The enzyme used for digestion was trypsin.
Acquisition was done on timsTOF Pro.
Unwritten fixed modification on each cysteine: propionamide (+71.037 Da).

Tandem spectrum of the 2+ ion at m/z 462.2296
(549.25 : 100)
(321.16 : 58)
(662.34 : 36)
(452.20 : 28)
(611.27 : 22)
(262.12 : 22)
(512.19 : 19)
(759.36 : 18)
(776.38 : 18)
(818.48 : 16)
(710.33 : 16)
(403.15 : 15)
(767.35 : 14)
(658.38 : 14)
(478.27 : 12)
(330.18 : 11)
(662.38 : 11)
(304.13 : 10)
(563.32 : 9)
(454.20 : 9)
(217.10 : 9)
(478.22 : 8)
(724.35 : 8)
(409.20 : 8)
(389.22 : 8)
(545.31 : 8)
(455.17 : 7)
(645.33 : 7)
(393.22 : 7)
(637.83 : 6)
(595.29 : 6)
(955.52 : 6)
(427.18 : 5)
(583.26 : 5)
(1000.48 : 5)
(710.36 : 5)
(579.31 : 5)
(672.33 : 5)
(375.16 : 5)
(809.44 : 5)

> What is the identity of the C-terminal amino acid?
Lysine [K].

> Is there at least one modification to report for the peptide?
No reportable modification.

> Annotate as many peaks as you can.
[(321.16, "y2"), (452.20, "y3"), (549.25, "y4"), (662.34, "y5"), (776.38, "y6"), (262.12, "b2"), (304.13, "y2-NH3"), (759.36, "y6-NH3"), (403.15, "internal PMC")]

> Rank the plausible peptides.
{"FNLPMCK": 0.99}